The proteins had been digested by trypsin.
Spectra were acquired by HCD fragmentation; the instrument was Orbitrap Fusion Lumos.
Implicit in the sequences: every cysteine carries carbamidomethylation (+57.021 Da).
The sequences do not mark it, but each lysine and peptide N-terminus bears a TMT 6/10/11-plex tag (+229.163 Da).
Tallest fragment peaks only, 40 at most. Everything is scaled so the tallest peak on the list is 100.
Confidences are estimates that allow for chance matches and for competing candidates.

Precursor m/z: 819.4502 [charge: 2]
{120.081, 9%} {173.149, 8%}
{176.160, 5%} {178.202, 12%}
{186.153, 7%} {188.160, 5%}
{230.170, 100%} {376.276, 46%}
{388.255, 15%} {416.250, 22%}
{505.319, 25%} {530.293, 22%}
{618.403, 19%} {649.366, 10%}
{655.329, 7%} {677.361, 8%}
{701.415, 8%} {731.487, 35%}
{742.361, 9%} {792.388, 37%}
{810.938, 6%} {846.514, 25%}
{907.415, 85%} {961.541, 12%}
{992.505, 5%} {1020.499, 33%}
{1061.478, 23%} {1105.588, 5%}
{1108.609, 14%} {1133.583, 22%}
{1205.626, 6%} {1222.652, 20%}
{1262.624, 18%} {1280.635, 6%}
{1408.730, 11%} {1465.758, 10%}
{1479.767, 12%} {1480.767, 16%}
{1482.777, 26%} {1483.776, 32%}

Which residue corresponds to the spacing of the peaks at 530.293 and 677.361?
A difference of 147.068 is observed; it matches phenylalanine (F), residue mass 147.068.

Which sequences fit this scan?
WNFDDLLEK (prob. 99%)

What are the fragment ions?
120.081: Imm-F, 230.170: whole tag, 376.276: y1, 388.255: a1, 416.250: b1, 505.319: y2, 530.293: b2, 618.403: y3, 649.366: a3, 677.361: b3, 731.487: y4, 792.388: b4, 810.938: precursor-NH3++, 846.514: y5, 907.415: b5, 961.541: y6, 992.505: a6, 1020.499: b6, 1105.588: a7, 1108.609: y7, 1133.583: b7, 1205.626: y8-NH3, 1222.652: y8, 1262.624: b8

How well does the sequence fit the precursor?
Expected m/z 819.4506; deviation -0.5 ppm.

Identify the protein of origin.
Developmentally-regulated GTP-binding protein 1 (Drg1, P32233), residues 276 to 284.